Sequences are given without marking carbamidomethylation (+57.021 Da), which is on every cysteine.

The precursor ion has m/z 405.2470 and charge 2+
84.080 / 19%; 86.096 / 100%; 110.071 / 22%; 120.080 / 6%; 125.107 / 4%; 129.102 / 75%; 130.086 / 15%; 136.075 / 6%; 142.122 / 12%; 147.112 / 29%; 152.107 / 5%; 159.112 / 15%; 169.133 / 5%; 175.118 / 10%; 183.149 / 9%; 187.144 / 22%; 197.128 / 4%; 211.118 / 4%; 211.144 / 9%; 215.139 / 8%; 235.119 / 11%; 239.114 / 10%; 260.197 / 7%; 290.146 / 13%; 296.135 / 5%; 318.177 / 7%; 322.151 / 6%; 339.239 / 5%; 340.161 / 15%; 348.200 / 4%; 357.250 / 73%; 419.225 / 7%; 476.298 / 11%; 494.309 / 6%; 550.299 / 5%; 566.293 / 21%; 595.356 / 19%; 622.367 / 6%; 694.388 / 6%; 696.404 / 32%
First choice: LTTHPLK - confident
PTMs: none
Cleavages seen: 6 of 6
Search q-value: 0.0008
Neutral mass: 808.479 Da
Residues the ladder does not order: none
Annotated peaks: 86.096 -> imm. L/I | 129.102 -> y1-H2O | 357.250 -> y3 | 696.404 -> y6 | 147.112 -> y1 | 110.071 -> imm. H | 187.144 -> a2 | 595.356 -> y5 | 84.080 -> imm. K-NH3 | 130.086 -> y1-NH3 | 340.161 -> int(TTH) | 235.119 -> int(HP) | 476.298 -> y4-H2O | 239.114 -> int(TH) | 211.144 -> int(PL) | 183.149 -> int(PL-CO) | 215.139 -> b2 | 260.197 -> y2 | 322.151 -> int(TTH-H2O) | 494.309 -> y4 | 550.299 -> b5 | 339.239 -> y3-H2O | 348.200 -> int(HPL) | 211.118 -> int(TH-CO) | 197.128 -> b2-H2O
Another precursor seems to contribute: IKFTGNK (2+), giving 318.177 -> y3 | 419.225 -> y4 | 566.293 -> y5 | 694.388 -> y6

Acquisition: Origin (species): Prevotella intermedia ATCC 25611 = DSM 20706. Sample details: strain: ATCC 25611. The peptides result from digestion with trypsin. For these measurements the instrument was Orbitrap Fusion Lumos.